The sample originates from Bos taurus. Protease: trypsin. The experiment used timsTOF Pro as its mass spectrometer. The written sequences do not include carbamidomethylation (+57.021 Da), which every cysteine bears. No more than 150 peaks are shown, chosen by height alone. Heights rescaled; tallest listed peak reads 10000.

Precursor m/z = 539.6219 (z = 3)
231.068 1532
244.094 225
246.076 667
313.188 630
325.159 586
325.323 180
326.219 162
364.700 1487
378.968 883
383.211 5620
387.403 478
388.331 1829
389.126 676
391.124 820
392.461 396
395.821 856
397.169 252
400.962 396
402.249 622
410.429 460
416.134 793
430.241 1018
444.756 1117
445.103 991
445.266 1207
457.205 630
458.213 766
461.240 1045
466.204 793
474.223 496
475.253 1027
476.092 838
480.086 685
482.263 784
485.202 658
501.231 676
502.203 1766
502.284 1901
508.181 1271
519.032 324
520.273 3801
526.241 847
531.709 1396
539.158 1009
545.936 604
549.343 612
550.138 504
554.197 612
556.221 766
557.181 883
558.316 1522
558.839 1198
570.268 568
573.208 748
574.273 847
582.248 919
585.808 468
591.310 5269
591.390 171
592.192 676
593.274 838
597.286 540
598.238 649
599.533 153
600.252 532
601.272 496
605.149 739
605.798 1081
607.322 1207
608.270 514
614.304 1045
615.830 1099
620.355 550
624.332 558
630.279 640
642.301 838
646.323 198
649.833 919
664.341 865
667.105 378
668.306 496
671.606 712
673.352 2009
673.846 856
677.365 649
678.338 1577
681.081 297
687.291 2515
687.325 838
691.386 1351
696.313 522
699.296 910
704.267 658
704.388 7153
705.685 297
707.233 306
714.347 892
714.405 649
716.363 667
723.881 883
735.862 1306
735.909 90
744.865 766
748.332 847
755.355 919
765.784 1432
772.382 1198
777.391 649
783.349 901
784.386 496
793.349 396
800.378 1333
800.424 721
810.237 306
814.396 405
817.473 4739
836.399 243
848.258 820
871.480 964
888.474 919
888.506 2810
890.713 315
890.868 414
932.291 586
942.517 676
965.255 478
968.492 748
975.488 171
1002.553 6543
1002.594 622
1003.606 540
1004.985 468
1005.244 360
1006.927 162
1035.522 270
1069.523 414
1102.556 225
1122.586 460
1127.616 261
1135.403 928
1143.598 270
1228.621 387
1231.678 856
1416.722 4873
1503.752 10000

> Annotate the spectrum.
383.211 y3, 389.126 SADD internal, 444.756 y8^2, 502.203 b5, 520.273 y4, 558.316 y10^2, 574.273 y5-17, 591.310 y5, 597.286 b6-18, 607.322 y11-17^2, 615.830 y11^2, 664.341 y12-18^2, 673.352 y12^2, 704.388 y6, 772.382 a8, 783.349 b8-17, 800.378 b8, 817.473 y7, 871.480 y8-17, 888.506 y8, 1002.553 y9, 1416.722 y13, 1503.752 y14

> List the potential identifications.
LSADDLNALIAHAHR (high, 99%)

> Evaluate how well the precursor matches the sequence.
Theory gives m/z 539.6216; the error is then +0.5 ppm.